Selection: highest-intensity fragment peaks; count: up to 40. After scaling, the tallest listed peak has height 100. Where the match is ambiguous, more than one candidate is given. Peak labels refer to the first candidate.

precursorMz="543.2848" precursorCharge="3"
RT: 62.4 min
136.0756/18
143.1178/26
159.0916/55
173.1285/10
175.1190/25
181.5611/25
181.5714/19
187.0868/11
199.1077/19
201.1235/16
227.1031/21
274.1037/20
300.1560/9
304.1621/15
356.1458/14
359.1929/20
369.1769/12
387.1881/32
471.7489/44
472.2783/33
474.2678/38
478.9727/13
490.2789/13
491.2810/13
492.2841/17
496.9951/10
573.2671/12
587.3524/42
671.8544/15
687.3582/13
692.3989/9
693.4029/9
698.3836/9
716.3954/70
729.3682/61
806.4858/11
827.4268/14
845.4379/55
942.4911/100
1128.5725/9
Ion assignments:
ion	m/z
immonium K(ac)	143.1178
immonium W	159.0916
a2	173.1285
y1	175.1190
int(PE-CO)	199.1077
b2	201.1235
int(PE)	227.1031
int(SEG)	274.1037
int(K[Acetyl]E)	300.1560
y2	304.1621
int(PEE)	356.1458
a4	359.1929
b4-H2O	369.1769
b4	387.1881
y7 2+	471.7489
y3	474.2678
y4	587.3524
y5-H2O	698.3836
y5	716.3954
y6-H2O	827.4268
y6	845.4379
y7	942.4911
y8	1128.5725
Best candidate: ISEGIWPEEIK[Acetyl]ER
Conf.: almost certain
Calculated monoisotopic mass: 1626.8253 Da | Matched intensity: 69% | Backbone bonds with an ion: 10 of 12 | Protein: Dolichyl-diphosphooligosaccharide--protein glycosyltransferase subunit STT3 (STT3, P39007) | Protein's organism: Saccharomyces cerevisiae

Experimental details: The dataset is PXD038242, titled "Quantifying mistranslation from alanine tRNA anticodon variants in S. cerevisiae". The sample derives from Saccharomyces cerevisiae. Sample conditions: material: cells; medium: medium lacking leucine and uracil. Proteolysis: trypsin. These are HCD spectra acquired on Orbitrap Eclipse.